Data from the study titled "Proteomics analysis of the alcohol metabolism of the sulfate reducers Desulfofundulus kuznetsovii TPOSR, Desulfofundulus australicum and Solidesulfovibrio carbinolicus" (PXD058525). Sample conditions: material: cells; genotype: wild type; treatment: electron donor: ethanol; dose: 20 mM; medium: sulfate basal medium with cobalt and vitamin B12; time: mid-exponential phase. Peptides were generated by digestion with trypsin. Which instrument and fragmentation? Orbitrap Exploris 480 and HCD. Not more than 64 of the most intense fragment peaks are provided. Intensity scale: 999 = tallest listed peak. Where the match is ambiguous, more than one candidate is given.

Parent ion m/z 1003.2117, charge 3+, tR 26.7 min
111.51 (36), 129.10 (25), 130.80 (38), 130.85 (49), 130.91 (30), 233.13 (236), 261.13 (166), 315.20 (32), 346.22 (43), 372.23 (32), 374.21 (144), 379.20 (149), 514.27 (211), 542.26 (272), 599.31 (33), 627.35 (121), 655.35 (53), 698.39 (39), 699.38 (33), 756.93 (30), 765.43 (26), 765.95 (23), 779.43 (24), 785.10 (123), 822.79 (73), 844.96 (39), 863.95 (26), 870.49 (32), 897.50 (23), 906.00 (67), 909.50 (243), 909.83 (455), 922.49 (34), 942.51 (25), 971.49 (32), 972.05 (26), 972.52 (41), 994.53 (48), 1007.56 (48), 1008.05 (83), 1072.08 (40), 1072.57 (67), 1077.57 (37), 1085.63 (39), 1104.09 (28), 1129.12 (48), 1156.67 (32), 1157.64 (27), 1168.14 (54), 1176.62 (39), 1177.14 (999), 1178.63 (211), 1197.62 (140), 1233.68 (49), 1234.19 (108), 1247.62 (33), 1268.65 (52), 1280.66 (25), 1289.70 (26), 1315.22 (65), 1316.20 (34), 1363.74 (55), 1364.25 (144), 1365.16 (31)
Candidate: [-17.0265]-QAVPYLPLEAVRPGHKAPETTAAPSAGPAK (fairly confident)
Modifications: cyclisation to pyroglutamate on the N-terminus
Chemical formula: C136H215N37O40
Intensity explained: 75%
Bond coverage: 13 of 29
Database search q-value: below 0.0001
Protein: Protein HflK (hflK, A0A4P6HPJ5)
Observed mass: 3006.613 Da
Stretches of unproven order: Q1-V3, P7-L8, A10-V11, R12-K16, P18-A22, P24-A26, P28-K30
Peaks accounted for: 315.20: y3, 372.23: y4, 627.35: y7, 698.39: y8, 1197.62: y13, 599.31: y13(2+), 1268.65: y14, 922.49: y19(2+), 1007.56: y21(2+), 1072.08: y22(2+), 1177.14: y24(2+), 1233.68: y25(2+), 1315.22: y26(2+), 1363.74: y27(2+), 909.50: y27(3+), 379.20: b4, 542.26: b5, 655.35: b6, 994.53: b9, 870.49: b16(2+), 906.00: b17(2+), 129.10: y1-H2O, 1168.14: y24-H2O(2+), 897.50: b17-NH3(2+), 514.27: a5, 233.13: int PY-CO, 261.13: int PY, 374.21: int PYL, 909.83: y27(3+) 13C, 1008.05: y21(2+) 13C, 1234.19: y25(2+) 13C, 1364.25: y27(2+) 13C